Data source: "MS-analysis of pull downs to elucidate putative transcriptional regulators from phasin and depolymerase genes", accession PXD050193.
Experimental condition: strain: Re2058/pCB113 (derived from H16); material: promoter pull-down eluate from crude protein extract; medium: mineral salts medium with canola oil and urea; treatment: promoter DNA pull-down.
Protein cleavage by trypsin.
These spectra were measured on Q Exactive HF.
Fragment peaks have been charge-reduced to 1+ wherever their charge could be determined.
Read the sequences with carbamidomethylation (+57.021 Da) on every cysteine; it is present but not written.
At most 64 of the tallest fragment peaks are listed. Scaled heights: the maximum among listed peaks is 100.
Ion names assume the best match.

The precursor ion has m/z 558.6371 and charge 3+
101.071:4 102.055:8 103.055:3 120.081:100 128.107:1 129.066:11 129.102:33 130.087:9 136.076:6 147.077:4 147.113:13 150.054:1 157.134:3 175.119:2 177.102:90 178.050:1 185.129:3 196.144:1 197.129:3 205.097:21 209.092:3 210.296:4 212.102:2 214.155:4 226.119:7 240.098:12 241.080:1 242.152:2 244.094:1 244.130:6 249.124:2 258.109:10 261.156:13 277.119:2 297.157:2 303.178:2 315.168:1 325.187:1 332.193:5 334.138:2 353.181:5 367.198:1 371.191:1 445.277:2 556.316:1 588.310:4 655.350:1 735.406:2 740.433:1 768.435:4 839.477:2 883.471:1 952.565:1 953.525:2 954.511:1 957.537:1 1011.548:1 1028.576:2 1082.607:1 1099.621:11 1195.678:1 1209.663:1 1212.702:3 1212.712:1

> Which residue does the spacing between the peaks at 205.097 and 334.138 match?
The peaks are 129.041 apart, matching glutamate (E) with residue mass 129.043.

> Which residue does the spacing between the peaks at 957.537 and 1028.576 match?
The difference is 71.039, which corresponds to alanine (A), residue mass 71.037.

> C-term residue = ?
Lysine, i.e. K.

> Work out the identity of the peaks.
101.07: imm(Q)
102.06: imm(E)
120.08: imm(F)
129.10: y1-H2O
130.09: y1-NH3
147.11: y1
157.13: int. LA-CO
177.10: a2
185.13: int. LA
205.10: b2
214.16: int. QL-CO
240.10: int. EQ-H2O
242.15: int. QL
244.09: int. DQ
244.13: y2-NH3
249.12: int. FE-CO
258.11: int. EQ
261.16: y2
277.12: int. FE
315.17: y3-NH3
332.19: y3
334.14: b3
353.18: int. EQL-H2O
371.19: int. EQL
445.28: y4
556.32: y5-NH3
735.41: y13^2+
957.54: y8
1011.55: y9-NH3
1028.58: y9
1099.62: y10
1195.68: y11-NH3
1212.70: y11

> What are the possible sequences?
GFEQLAALRDQLANK [almost certain, 99%]

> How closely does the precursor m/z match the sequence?
The m/z should be 558.6372 in theory, so the error is -0.1 ppm.

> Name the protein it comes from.
Activator of osmoprotectant transporter (H16_B0976, Q0K2K7), residues 2 to 16.

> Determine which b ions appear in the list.
b2 and b3.

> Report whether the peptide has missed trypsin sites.
1, located after R9.